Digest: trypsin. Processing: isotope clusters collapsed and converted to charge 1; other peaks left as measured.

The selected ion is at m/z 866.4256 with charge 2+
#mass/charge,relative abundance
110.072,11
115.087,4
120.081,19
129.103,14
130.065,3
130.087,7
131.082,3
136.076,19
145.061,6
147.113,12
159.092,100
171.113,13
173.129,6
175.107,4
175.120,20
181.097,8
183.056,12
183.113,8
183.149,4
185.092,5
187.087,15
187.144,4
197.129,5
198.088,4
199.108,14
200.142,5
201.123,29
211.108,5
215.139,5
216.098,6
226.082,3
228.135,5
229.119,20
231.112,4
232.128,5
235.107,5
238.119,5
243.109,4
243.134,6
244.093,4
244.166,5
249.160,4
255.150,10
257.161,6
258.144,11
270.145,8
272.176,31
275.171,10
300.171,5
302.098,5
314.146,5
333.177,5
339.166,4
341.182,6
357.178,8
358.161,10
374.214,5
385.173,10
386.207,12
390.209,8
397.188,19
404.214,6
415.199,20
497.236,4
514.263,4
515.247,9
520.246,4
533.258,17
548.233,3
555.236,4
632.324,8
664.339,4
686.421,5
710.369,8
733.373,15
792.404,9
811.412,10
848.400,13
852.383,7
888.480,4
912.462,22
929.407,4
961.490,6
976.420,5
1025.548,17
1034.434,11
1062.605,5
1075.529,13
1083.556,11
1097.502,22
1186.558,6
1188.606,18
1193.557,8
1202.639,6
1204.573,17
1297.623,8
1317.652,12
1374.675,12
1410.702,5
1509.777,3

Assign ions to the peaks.
129.103 y1-18, 130.087 y1-17, 147.113 y1, 159.092 immonium W, 201.123 a2, 211.108 b2-18, 229.119 b2, 257.161 y2-18, 258.144 y2-17, 275.171 y2, 339.166 internal IEN-18, 357.178 internal IEN, 358.161 internal VEE, 386.207 y3-18, 397.188 b3-18, 404.214 y3, 415.199 b3, 515.247 y4-18, 533.258 y4, 632.324 y5, 733.373 y6, 848.400 y7, 961.490 y8, 1075.529 y9, 1186.558 y10-18, 1204.573 y10, 1317.652 y11

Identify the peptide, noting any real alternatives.
EVWIENLDTVEEQK (near certain)

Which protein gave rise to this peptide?
Large ribosomal subunit protein uL4m (LOC118265283, A0A9R0CYQ0, Spodoptera frugiperda), residues 56 to 69; it is shared, with other genes numbering 1.

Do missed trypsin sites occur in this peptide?
The peptide contains none.

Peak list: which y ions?
y1, y2, y3, y4, y5, y6, y7, y8, y9, y10 and y11.